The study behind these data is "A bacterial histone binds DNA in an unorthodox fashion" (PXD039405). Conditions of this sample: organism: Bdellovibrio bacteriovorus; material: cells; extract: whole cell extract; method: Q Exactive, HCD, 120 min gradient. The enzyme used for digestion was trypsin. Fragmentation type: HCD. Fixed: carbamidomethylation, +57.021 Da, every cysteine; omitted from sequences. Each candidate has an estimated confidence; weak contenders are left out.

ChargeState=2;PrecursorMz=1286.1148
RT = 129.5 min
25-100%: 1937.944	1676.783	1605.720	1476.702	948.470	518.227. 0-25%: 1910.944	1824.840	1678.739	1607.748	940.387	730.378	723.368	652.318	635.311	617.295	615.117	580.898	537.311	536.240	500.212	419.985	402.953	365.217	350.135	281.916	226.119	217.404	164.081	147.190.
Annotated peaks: 365.217 = y3 +FAK, 537.311 = y5 +TA, 652.318 = y6 +D, 723.368 = y7 +A, 948.470 = y9 +PQ, 1476.702 = y14, 1605.720 = y15 +E, 1676.783 = y16 +A, 536.240 = b5, 635.311 = b6 +V, 518.227 = b5-H2O, 617.295 = b6-H2O, 730.378 = b7-H2O, 226.119 = int. PQ, 350.135 = int. SFD
Proposed peptide: SVSFDVIFAEPETSNPQADTAFAK (confidence 0.90)
Calculated monoisotopic mass: 2570.2177 Da
Bonds covered: 10 of 23
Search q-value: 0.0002
Protein: Adenylate/guanylate cyclase domain-containing protein (B9G79_06105, A0A1Z3N6U3)
Protein's organism: Bdellovibrio bacteriovorus
Neutral mass: 2570.215 Da